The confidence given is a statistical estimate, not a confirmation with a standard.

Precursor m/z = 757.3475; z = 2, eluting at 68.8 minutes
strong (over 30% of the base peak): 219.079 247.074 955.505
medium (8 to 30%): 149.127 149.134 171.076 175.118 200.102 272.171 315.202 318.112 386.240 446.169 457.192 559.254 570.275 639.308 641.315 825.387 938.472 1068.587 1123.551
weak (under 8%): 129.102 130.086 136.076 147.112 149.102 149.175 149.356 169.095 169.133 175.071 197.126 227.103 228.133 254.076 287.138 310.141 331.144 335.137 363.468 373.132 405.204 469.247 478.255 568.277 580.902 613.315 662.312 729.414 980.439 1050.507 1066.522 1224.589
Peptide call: DSSTGQLWAYTER, 0.99
Modifications: none | Formula: C65H96N18O24 | Bonds covered: 9 of 12 | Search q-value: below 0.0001 | Taxon: Homo sapiens | Neutral mass: 1512.680 Da | Order not shown by the fragments: D1-S3, T11-E12
Assignments:
825.387 → y6
938.472 → y7
639.308 → y5
1123.551 → y9
175.118 → y1
568.277 → y4
1224.589 → y10
1066.522 → y8
373.132 → b4-H2O
287.138 → y2-NH3
405.204 → y3
175.071 → a2
136.076 → imm(Y)
Apparently also in the isolation window: DMAQLPETEIAPAK, 2+, precursor 757.38. Ions: y1 147.112, b2 247.074, y3 315.202, b3 318.112, y4 386.240, b4 446.169, b5 559.254, y7 729.414, y9 955.505, y10 1068.587

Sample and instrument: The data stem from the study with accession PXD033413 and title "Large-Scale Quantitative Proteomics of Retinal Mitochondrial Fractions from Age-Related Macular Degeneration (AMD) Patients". Biological source: Homo sapiens. Experimental condition: material: retinal pigment epithelium, organelle-enriched fraction; clinical group: early AMD (Minnesota Grading System stage 2). Proteolysis was carried out with trypsin. What were the spectra measured on? Orbitrap Fusion Lumos.